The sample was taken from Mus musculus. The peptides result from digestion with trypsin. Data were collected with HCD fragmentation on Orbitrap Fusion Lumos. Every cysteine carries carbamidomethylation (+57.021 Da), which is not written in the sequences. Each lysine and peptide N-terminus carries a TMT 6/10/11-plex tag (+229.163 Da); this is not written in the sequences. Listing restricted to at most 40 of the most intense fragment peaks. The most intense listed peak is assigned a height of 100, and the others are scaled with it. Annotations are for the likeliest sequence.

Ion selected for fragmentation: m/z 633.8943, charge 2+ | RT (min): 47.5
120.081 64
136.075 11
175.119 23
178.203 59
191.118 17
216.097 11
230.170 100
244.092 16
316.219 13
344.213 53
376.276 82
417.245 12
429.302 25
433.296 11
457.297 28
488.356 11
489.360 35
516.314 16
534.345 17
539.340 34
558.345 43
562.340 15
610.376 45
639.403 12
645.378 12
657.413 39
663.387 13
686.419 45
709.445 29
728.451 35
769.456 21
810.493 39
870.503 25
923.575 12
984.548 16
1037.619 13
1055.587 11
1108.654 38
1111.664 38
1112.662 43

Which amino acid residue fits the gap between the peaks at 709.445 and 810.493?
The spacing comes out at 101.048. That corresponds to threonine (T), residue mass 101.048.

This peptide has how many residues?
It has 7 residues.

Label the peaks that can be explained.
y1 +K at 376.28 | y2 +Y at 539.34 | y3 +A at 610.38 | y4 +V at 709.45 | y5 +T at 810.49 | y6 +I at 923.58 | b1 +N at 344.21 | b2 +I at 457.30 | b3 +T at 558.35 | b4 +V at 657.41 | b5 +A at 728.45 | b4-H2O at 639.40 | a1 at 316.22 | a2 at 429.30 | immonium Y at 136.08 | tag ion at 230.17

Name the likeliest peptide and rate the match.
NITVAYK
Assignment confidence: very high
Other contenders: nothing close

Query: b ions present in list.
b1, b2, b3, b4 and b5.

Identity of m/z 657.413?
The ion observed at m/z 657.413 is b4. It represents the first 4 residues (NITV), charge 1+.

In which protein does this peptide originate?
Testis-expressed protein 264 homolog (Tex264, E9Q137), residues 45 to 51.